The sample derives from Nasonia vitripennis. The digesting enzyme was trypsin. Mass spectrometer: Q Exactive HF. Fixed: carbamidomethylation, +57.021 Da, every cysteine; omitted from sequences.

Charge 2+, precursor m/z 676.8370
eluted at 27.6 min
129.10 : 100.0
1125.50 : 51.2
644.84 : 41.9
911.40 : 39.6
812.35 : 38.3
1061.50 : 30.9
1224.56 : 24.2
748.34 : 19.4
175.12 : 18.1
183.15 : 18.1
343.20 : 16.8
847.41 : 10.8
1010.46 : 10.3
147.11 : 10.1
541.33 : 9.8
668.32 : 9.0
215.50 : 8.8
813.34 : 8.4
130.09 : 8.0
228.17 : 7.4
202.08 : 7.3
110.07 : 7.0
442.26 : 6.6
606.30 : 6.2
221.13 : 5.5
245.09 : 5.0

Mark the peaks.
  175.12 y1
  228.17 b2
  343.20 b3
  442.26 b4
  541.33 b5
  644.84 precursor-CH4SO^2+
  668.32 precursor-NH3^2+
  748.34 y7-CH4SO
  812.35 y7
  847.41 y8-CH4SO
  911.40 y8
  1010.46 y9
  1061.50 y10-CH4SO
  1125.50 y10
  1224.56 y11

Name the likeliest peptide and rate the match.
KVDVVSCVM[Oxidation]GSR
Reliability: 99%

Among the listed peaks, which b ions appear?
b2, b3, b4 and b5.

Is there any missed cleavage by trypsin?
The enzyme failed to cut after K1, giving a count of 1.

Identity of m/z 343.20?
The ion observed at m/z 343.20 is b3. It represents the first 3 residues (KVD), charge 1+.